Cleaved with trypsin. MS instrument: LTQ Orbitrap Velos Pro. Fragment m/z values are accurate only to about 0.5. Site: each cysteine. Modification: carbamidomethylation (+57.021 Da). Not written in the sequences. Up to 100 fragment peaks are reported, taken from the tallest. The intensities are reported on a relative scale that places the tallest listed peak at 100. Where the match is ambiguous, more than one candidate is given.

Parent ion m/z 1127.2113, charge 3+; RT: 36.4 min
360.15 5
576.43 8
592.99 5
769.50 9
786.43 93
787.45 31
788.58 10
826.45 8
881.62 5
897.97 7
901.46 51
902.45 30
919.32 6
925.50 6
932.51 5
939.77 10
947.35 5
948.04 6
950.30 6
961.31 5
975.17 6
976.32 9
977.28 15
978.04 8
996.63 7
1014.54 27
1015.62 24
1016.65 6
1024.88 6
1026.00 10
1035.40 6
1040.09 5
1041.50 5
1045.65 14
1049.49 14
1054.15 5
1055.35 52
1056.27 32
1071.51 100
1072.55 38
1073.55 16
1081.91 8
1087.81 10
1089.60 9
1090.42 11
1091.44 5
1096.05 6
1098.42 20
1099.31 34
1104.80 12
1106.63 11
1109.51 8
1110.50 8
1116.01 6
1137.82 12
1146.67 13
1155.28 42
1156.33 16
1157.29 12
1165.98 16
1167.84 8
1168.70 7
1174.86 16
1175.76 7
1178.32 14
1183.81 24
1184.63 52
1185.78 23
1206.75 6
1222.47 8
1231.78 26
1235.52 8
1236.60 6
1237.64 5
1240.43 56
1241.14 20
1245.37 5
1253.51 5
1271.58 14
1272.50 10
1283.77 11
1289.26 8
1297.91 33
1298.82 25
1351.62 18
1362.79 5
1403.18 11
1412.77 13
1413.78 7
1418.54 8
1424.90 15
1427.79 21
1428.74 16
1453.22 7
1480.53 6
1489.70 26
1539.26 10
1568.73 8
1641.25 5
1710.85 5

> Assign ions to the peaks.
[(360.15, "y3+"), (576.43, "y5+"), (786.43, "y7+"), (901.46, "y8+"), (1014.54, "y9+"), (1071.51, "y10+"), (1184.63, "y11+"), (592.99, "y11++"), (1283.77, "y12+"), (1412.77, "y13+"), (977.28, "y19++"), (1055.35, "y20++"), (1104.80, "y21++"), (1178.32, "y22++"), (1206.75, "y23++"), (1351.62, "y25++"), (1424.90, "y26++"), (1489.70, "y27++"), (1271.58, "b11+"), (1427.79, "b12+"), (1710.85, "b15+"), (1098.42, "b20++"), (1155.28, "b21++"), (1183.81, "b22++"), (1240.43, "b23++"), (1297.91, "b24++"), (1453.22, "b27++"), (769.50, "y7-NH3+"), (826.45, "y16-H2O++"), (1253.51, "b11-H2O+"), (1040.09, "b19-H2O++"), (1089.60, "b20-H2O++"), (787.45, "y7+ M+1"), (902.45, "y8+ M+1"), (1072.55, "y10+ M+1"), (1185.78, "y11+ M+1"), (1272.50, "b11+ M+1"), (1413.78, "y13+ M+1"), (1428.74, "b12+ M+1")]

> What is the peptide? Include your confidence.
TTTVEM(+15.99)CEGFVRPDAGSIEVLGLDPITDNAR (0.99)

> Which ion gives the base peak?
m/z 1071.51 represents y10+, namely the last 10 residues (GLDPITDNAR), charge 1+.

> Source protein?
ABC transporter ATP-binding protein (drrA_3, A0A5R1Z5H5), residues 51 to 81.